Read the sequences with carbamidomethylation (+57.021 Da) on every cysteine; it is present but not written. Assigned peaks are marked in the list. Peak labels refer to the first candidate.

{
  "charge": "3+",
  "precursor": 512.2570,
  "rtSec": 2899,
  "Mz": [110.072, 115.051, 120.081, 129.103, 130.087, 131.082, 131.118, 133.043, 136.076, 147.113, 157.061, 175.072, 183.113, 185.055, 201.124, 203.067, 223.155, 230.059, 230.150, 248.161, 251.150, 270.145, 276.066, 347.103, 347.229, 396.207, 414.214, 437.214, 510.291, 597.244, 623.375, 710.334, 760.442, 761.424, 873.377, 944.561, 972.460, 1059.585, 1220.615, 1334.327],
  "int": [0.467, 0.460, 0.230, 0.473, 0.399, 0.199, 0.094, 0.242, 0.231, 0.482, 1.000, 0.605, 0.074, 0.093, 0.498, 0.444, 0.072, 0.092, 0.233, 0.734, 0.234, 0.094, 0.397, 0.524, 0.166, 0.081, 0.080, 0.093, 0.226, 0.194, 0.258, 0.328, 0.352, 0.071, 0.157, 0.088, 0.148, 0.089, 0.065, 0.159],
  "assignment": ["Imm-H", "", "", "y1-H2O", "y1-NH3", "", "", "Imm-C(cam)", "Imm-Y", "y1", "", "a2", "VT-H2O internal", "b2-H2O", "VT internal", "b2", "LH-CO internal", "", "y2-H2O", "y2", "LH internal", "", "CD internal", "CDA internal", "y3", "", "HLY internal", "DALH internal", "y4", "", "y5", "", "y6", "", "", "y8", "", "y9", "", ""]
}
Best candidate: SDICDALHLYVTK
Confidence: confident, 99%
Mods: only the fixed ones
Theoretical neutral mass: 1533.7497 Da
Error: -0.4 ppm
Backbone bonds with an ion: 9 of 12
From protein: Importin N-terminal domain-containing protein (SMACR_04482, A0A8S9A044)
Observed mass: 1533.749 Da

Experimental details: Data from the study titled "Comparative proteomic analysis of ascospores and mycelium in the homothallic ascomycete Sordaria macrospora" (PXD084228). Organism of origin: Sordaria macrospora. The sample: genotype: wild type; medium: SWG medium. The peptides come from proteins digested with trypsin. Mass spectrometer: Q Exactive HF. Fragmentation method: HCD.